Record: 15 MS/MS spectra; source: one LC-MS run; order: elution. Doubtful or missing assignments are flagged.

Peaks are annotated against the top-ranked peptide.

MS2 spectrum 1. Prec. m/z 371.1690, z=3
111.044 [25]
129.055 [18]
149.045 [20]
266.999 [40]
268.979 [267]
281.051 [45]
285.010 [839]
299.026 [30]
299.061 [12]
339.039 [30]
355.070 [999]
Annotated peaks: no ion series assigned
Best hit: no confident match

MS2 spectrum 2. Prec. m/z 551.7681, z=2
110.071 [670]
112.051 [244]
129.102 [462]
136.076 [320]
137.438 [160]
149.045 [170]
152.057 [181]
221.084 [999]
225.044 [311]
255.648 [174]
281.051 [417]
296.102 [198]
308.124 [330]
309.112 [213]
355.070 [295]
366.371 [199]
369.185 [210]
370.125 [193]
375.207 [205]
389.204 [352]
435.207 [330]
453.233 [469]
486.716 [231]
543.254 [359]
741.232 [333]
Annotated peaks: no ion series assigned
Best hit: unknown

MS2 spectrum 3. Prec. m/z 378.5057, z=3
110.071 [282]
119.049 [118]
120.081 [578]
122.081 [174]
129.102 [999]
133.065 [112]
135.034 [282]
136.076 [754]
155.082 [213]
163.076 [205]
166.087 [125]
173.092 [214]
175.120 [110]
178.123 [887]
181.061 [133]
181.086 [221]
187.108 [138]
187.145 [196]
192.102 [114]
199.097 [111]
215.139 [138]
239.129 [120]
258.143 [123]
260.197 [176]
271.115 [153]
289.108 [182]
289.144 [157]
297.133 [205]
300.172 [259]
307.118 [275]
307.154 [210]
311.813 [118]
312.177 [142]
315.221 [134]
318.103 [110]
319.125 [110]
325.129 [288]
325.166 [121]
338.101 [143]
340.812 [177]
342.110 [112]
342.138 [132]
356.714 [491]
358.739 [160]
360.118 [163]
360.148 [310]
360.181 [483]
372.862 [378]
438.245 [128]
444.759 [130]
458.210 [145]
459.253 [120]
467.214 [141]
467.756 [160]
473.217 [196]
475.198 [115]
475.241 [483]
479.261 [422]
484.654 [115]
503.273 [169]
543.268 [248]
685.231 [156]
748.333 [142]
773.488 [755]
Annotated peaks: no ion series assigned
Best hit: unidentified

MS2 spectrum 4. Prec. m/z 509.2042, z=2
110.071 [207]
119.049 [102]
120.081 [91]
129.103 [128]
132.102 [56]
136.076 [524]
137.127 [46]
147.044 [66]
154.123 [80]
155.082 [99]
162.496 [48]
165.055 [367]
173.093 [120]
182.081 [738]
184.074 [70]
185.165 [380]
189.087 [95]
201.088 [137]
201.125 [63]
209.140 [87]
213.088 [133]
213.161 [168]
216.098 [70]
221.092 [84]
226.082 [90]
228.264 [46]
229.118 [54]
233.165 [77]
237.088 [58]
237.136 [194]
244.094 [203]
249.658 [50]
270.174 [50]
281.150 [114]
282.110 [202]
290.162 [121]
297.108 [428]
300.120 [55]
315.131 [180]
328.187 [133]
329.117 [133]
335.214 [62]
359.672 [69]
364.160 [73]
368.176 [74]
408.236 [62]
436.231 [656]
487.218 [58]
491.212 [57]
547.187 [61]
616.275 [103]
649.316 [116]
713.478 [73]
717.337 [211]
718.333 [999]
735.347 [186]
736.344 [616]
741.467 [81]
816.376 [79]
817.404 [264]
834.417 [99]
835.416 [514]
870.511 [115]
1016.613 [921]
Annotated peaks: no ion series assigned
Best hit: unassigned

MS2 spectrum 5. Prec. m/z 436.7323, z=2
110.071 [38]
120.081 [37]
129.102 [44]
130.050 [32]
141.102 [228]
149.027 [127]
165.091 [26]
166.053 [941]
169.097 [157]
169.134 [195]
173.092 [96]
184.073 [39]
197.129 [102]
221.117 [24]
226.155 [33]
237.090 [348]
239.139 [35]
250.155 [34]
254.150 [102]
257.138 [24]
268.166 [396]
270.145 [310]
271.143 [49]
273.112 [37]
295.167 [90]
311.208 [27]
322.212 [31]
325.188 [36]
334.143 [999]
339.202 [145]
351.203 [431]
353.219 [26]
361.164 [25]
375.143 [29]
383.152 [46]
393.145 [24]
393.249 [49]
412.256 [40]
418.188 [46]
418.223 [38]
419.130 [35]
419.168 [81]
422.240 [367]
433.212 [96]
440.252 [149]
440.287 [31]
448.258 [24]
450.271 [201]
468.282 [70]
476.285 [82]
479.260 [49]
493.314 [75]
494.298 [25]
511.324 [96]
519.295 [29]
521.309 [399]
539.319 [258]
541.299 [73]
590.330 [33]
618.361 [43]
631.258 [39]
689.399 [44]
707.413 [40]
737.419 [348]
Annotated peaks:
| m/z | ion |
|---|---|
| 166.053 | y(1) |
| 237.090 | y(2) |
| 334.143 | y(3) |
| 433.212 | y(4) |
| 169.097 | b(2) |
| 268.166 | b(3) |
| 339.202 | b(4) |
| 440.252 | b(5) |
| 539.319 | b(6) |
| 707.413 | b(8) |
| 173.092 | y(2)-64 |
| 270.145 | y(3)-64 |
| 541.299 | y(6)-64 |
| 737.419 | y(8)-64 |
| 250.155 | b(3)-18 |
| 422.240 | b(5)-18 |
| 521.309 | b(6)-18 |
| 618.361 | b(7)-18 |
| 689.399 | b(8)-18 |
| 141.102 | a(2) |
| 311.208 | a(4) |
| 412.256 | a(5) |
| 511.324 | a(6) |
| 169.134 | internal PV-28 |
| 197.129 | internal PV |
| 468.282 | internal PVATV |
Best hit: APVATVPAM[Oxidation] (0.98)

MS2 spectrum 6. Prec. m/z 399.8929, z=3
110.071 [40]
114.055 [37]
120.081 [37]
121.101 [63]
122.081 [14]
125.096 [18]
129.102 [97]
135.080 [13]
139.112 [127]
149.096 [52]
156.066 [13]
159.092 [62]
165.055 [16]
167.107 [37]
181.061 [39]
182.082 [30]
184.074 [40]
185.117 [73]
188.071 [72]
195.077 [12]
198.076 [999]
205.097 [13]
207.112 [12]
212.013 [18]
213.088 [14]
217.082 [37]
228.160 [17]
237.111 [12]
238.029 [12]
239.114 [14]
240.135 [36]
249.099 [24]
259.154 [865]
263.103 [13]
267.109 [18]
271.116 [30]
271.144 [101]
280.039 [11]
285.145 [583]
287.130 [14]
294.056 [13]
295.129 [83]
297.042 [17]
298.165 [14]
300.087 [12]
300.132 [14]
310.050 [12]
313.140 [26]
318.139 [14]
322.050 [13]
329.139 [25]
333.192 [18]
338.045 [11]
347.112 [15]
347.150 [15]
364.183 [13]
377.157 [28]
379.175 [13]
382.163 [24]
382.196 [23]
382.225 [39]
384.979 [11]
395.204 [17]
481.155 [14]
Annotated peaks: no ion series assigned
Best hit: not identified

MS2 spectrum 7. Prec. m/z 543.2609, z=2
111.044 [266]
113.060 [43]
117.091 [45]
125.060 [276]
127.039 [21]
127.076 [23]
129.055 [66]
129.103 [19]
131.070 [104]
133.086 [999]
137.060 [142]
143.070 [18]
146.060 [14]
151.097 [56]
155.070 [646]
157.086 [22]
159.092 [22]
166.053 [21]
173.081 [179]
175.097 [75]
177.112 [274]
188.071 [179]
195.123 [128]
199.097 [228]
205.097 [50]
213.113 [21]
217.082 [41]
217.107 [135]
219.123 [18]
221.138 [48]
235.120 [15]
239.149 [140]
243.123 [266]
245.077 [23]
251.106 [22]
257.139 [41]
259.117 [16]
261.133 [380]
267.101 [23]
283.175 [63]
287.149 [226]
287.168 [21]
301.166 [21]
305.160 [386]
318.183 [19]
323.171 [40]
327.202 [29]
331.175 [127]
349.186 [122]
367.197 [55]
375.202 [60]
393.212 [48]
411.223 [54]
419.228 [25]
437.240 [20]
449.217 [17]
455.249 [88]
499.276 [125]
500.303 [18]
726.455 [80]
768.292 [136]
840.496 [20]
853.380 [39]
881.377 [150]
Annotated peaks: no ion series assigned
Best hit: no confident match

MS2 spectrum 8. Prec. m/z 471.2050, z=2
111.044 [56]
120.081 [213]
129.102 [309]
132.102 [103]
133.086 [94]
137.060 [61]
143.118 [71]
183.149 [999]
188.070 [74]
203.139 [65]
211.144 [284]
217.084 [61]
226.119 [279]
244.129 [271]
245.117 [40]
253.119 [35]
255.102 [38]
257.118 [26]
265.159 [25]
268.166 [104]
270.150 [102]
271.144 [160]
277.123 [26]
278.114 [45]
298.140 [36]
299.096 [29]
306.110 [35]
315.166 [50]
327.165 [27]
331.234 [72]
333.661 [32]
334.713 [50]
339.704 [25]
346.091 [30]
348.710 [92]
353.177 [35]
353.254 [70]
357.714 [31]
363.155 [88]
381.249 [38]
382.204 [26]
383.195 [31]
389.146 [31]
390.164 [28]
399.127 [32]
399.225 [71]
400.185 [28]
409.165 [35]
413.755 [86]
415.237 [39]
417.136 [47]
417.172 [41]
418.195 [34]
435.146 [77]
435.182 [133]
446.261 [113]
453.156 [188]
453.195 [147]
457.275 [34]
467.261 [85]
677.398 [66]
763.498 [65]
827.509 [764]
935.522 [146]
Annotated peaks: no ion series assigned
Best hit: no confident match

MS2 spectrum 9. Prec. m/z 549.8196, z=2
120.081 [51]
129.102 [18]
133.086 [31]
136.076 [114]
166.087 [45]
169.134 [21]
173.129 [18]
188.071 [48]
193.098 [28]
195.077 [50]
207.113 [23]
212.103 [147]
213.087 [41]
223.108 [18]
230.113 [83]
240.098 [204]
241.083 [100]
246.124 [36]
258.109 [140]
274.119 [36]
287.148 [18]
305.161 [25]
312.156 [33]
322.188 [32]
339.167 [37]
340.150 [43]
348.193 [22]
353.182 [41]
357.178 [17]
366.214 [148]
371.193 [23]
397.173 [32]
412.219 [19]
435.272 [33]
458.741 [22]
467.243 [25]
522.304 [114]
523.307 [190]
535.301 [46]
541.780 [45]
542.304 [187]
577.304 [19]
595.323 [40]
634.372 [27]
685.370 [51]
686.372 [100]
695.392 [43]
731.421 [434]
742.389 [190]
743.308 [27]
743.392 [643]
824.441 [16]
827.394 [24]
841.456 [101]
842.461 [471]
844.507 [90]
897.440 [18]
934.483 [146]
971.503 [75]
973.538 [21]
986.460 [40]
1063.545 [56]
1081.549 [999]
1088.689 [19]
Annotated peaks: no ion series assigned
Best hit: none found
Seems to contain ions of: QEVGYSIRF (2+, m/z 549.78): y(1) 166.087, b(2) 258.109, y(2) 322.188, b(3) 357.178, y(3) 435.272, y(4) 522.304, y(5) 685.370, y(6) 742.389, y(7) 841.456

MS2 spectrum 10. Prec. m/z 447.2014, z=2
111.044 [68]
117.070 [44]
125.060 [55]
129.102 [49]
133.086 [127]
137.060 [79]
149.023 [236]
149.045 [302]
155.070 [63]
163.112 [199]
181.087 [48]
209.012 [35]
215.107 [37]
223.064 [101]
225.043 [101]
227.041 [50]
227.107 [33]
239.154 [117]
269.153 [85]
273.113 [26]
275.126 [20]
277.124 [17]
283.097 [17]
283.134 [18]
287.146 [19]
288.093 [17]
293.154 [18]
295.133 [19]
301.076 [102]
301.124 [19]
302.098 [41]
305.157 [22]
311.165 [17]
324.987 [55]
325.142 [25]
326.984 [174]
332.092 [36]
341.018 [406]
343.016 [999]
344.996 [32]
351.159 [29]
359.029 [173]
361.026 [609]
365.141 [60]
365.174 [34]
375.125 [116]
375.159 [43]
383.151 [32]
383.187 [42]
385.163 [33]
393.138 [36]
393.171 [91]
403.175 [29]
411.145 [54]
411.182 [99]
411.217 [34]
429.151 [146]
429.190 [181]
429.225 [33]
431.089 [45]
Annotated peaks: no ion series assigned
Best hit: no confident match

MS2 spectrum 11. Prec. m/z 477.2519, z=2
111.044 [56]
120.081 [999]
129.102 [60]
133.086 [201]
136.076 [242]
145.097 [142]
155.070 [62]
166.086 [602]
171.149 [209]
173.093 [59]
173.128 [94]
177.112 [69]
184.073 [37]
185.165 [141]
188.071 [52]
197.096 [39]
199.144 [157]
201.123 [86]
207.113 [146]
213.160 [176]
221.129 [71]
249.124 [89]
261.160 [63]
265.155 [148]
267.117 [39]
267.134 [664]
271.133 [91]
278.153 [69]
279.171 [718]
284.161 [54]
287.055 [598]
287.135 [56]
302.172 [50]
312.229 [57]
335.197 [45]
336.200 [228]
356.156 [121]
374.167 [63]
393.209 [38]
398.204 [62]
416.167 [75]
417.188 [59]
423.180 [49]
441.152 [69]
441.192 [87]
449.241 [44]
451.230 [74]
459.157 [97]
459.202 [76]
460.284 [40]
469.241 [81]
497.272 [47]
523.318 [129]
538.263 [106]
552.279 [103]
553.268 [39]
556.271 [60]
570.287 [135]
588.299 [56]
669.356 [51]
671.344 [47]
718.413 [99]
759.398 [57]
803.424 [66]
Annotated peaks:
| m/z | ion |
|---|---|
| 166.086 | y(1) |
| 267.134 | y(2) |
| 173.093 | b(2) |
| 287.135 | b(3) |
| 374.167 | b(4) |
| 588.299 | b(6) |
| 249.124 | y(2)-18 |
| 449.241 | y(4)-18 |
| 356.156 | b(4)-18 |
| 469.241 | b(5)-18 |
| 570.287 | b(6)-18 |
| 669.356 | b(7)-18 |
| 145.097 | a(2) |
| 284.161 | internal SIT-18 |
| 302.172 | internal SIT |
| 120.081 | imm. F |
Best hit: TANSITVTF (0.98)

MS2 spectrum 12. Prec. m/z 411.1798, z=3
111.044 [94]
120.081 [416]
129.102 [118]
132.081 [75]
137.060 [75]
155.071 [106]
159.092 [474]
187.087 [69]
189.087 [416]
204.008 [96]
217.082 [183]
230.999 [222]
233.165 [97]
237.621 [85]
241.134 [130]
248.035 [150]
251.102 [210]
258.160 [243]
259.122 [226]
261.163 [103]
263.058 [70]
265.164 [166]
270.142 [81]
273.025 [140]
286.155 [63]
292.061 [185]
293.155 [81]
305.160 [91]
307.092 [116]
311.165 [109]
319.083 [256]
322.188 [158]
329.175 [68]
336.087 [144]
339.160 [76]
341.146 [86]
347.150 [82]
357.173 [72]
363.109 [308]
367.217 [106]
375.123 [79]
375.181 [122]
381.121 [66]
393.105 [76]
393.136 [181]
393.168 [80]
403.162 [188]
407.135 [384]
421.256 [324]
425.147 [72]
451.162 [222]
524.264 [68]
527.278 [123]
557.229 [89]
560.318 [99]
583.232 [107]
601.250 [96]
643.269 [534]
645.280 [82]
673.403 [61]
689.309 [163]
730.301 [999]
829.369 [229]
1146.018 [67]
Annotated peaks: no ion series assigned
Best hit: no confident match

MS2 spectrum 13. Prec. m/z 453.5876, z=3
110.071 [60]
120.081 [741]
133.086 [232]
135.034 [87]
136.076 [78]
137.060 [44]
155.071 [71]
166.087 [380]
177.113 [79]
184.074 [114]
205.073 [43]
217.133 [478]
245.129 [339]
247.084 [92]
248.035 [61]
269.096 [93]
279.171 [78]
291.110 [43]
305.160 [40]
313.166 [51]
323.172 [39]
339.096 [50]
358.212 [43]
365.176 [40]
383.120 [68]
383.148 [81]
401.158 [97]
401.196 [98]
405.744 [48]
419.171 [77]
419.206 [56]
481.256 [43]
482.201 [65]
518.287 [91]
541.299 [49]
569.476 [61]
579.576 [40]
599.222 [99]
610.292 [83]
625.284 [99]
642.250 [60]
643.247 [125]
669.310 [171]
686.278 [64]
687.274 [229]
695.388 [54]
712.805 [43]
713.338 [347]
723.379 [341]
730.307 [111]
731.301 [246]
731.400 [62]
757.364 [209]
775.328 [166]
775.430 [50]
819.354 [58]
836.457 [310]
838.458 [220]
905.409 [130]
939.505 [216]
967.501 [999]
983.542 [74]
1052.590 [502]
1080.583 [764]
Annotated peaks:
| m/z | ion |
|---|---|
| 166.087 | y(1) |
| 279.171 | y(2) |
| 245.129 | b(2) |
| 358.212 | b(3) |
| 838.458 | b(7) |
| 967.501 | b(8) |
| 1080.583 | b(9) |
| 217.133 | a(2) |
| 939.505 | a(8) |
| 1052.590 | a(9) |
| 481.256 | internal KSQH |
| 482.201 | internal SQHE |
| 110.071 | imm. H |
| 120.081 | imm. F |
Best hit: PFIKSQHELLF (0.95)

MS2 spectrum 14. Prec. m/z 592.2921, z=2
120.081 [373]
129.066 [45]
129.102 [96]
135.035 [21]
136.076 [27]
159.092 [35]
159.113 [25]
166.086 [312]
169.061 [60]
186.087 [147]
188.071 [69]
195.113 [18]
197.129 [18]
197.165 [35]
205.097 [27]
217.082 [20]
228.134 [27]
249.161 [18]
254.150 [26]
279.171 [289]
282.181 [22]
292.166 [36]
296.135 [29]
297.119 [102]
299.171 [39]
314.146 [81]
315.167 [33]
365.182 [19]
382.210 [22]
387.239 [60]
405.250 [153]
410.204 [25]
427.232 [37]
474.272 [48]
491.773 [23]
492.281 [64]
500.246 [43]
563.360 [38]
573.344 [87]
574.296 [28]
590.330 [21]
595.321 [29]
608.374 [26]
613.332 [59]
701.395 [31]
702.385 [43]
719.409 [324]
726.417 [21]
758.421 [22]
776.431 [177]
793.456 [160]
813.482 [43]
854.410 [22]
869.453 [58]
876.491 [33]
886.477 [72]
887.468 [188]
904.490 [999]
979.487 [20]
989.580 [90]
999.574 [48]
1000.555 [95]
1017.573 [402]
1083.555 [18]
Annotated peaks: no ion series assigned
Best hit: no peptide assigned
Seems to contain ions of: KYLSVQGQLF (2+, m/z 591.83): y(1) 166.086, y(2) 279.171, b(2) 292.166, b(3) 405.250, b(4) 492.281, b(6) 719.409, b(7) 776.431, b(8) 904.490, b(9) 1017.573

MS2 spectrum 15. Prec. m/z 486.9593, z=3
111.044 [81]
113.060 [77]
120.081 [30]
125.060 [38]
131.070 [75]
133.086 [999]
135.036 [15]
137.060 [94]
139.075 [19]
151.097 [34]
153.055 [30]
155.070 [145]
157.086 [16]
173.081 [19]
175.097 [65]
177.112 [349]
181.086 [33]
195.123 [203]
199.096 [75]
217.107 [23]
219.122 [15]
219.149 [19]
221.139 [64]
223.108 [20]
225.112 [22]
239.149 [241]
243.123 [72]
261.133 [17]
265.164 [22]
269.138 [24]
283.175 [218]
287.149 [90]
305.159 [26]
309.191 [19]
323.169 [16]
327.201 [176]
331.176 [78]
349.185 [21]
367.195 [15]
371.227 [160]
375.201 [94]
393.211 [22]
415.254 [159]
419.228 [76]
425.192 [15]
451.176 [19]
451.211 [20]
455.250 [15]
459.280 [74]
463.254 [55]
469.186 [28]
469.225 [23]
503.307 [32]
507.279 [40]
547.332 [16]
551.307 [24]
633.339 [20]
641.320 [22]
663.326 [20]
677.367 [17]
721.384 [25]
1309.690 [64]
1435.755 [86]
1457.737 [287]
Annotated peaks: no ion series assigned
Best hit: unknown

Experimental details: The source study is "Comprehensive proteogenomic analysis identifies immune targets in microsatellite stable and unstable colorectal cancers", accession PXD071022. Sample organism: Homo sapiens. Sample details: material: primary tumor tissue (sigmoid colon); clinical group: colon adenocarcinoma; extract: HLA class I peptides (W6/32 immunoprecipitation). No digest: the peptides were measured without adding a protease. Run on Orbitrap Ascend.